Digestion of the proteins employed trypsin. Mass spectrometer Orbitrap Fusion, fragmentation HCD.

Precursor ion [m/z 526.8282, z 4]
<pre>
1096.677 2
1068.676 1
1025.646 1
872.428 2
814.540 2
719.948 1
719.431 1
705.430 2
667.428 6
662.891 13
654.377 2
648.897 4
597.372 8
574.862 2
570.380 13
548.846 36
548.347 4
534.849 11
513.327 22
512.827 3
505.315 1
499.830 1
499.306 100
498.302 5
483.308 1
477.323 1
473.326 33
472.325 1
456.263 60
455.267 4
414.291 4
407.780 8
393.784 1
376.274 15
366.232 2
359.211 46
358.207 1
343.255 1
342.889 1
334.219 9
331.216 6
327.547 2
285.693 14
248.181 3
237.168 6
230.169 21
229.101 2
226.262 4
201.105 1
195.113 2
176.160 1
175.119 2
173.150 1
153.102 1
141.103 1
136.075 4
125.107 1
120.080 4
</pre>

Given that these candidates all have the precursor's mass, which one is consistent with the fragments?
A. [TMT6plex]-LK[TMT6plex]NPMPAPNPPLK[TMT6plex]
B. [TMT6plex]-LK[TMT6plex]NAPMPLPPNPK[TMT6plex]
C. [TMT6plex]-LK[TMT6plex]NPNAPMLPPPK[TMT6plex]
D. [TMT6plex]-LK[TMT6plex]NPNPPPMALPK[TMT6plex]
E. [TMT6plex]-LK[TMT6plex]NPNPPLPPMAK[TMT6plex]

Select C ([TMT6plex]-LK[TMT6plex]NPNAPMLPPPK[TMT6plex]). Matched b and y ion counts: 5 for A, 6 for B, 16 for C, 8 for D and 6 for E.

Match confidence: 99%
Fragment annotation: 548.85 (b6^2) | 473.33 (y2) | 513.33 (b5^2) | 230.17 (tag ion) | 376.27 (y1) | 285.69 (y3^2) | 662.89 (b8^2) | 570.38 (y3) | 334.22 (y4^2) | 597.37 (b7^2) | 407.78 (b3^2) | 667.43 (y4) | 237.17 (y2^2) | 1096.68 (b6) | 654.38 (b8-NH3^2) | 343.26 (b1) | 719.43 (b9^2) | 1025.65 (b5)